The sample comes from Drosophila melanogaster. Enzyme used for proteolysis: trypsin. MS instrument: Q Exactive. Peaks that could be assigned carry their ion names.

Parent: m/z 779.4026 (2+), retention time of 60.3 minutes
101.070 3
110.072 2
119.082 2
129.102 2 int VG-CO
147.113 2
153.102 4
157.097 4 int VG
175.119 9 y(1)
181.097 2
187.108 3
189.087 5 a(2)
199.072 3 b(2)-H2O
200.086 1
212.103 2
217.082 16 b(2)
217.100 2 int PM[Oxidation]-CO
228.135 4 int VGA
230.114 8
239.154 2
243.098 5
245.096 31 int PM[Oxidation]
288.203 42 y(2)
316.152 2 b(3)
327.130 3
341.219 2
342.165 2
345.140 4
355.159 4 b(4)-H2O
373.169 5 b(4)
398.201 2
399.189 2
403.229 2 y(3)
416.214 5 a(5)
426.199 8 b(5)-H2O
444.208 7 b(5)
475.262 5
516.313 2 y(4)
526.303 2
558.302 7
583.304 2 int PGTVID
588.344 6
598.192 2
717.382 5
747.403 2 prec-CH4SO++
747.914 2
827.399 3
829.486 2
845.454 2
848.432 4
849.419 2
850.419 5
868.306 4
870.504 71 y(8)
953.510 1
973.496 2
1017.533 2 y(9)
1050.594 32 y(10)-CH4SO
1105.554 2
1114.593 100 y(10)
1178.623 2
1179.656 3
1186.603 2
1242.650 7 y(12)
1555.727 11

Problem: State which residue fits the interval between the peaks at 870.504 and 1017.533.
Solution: Gap: 147.029 | Match: methionine (M) with oxidation | Residue mass: 147.035

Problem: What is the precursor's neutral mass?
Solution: That works out to 1556.791 Da: (m/z − 1.00728) × 2.

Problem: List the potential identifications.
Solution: SEVGAPM[Oxidation]PGTVIDIR
Certainty: secure, 99%

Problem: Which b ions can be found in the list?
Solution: b2, b3, b4 and b5.

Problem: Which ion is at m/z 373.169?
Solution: At m/z 373.169 the ion is b(4), which denotes the first 4 residues (SEVG), charge 1+.